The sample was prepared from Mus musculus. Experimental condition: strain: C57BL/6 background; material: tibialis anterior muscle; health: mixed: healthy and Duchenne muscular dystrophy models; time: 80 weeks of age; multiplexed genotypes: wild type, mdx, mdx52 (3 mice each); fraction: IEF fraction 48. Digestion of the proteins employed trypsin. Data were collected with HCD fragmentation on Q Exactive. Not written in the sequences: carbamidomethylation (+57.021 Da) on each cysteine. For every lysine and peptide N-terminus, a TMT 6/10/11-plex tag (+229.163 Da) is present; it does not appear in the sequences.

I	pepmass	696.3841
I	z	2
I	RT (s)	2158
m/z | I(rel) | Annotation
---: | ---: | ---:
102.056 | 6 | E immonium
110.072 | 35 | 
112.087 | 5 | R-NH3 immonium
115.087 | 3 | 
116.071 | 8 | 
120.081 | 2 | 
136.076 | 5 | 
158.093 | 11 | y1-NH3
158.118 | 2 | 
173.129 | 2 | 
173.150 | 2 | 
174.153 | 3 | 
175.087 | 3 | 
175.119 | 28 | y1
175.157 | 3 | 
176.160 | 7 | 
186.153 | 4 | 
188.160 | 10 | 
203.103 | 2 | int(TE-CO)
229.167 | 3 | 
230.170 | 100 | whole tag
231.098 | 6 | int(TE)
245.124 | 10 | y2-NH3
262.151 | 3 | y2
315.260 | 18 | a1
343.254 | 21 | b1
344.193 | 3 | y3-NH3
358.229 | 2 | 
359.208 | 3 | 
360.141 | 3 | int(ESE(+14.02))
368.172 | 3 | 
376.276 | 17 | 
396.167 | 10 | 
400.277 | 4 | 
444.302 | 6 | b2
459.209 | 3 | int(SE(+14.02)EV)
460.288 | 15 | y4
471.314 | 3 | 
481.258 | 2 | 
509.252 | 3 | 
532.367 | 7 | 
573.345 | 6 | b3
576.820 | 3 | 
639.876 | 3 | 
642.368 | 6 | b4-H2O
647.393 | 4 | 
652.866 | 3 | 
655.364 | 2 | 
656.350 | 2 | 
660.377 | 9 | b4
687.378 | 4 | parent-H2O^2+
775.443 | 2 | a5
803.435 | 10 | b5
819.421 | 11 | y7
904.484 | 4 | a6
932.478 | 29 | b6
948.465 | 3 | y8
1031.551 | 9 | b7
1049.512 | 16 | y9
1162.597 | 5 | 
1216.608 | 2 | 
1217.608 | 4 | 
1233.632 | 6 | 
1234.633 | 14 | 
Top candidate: ITESE(+14.02)EVVSR
Match probability: 0.85
Elemental formula: C56[13C]4H103N14[15N]O22
Precursor mass error: +2.1 ppm
Taxon: Mus musculus
Precursor neutral mass: 1390.754 Da
Residues whose order the peaks leave open: none